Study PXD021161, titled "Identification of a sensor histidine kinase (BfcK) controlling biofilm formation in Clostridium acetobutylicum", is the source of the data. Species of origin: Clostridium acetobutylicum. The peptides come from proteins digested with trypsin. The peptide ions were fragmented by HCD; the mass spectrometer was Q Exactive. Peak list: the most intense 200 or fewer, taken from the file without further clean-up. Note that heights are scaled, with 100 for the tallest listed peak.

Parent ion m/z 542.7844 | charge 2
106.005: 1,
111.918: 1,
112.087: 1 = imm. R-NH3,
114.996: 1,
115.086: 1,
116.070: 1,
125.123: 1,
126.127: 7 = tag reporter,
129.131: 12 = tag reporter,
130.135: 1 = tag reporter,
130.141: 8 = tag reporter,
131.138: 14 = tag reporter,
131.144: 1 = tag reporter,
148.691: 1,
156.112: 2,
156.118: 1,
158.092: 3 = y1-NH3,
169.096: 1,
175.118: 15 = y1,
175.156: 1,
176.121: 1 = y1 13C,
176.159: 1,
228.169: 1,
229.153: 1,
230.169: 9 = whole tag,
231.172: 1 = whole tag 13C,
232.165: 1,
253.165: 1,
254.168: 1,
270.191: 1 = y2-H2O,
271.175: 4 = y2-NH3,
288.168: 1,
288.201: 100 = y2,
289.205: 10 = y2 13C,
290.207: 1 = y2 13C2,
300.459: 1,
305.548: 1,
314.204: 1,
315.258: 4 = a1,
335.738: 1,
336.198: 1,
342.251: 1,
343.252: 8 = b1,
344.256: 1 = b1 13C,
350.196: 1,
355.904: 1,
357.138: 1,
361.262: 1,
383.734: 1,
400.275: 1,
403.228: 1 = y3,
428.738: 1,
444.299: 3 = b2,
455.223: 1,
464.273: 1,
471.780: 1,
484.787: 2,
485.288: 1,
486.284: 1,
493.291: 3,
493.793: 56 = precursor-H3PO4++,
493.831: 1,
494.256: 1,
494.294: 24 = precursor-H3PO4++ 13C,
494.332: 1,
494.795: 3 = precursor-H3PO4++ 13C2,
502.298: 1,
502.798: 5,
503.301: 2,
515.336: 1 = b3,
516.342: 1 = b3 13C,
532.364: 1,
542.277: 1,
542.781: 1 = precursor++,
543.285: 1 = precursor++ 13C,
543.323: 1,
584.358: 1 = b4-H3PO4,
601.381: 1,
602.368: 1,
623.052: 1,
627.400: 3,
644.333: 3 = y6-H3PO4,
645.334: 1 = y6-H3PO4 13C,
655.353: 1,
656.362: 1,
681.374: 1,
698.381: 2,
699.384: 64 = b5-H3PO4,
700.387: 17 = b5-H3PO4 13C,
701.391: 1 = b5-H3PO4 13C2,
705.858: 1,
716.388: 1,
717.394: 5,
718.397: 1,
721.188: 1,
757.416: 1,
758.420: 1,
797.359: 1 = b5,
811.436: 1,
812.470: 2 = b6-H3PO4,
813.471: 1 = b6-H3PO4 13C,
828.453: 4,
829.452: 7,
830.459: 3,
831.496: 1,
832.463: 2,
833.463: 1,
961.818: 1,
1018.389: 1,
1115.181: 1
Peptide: [+229.1629]-LTAS[+79.9663]DIR (prob. 95%)
Intensity explained: 84%
Cleavages seen: 6 of 6
Organism: Clostridium acetobutylicum
Precursor neutral mass: 1083.554 Da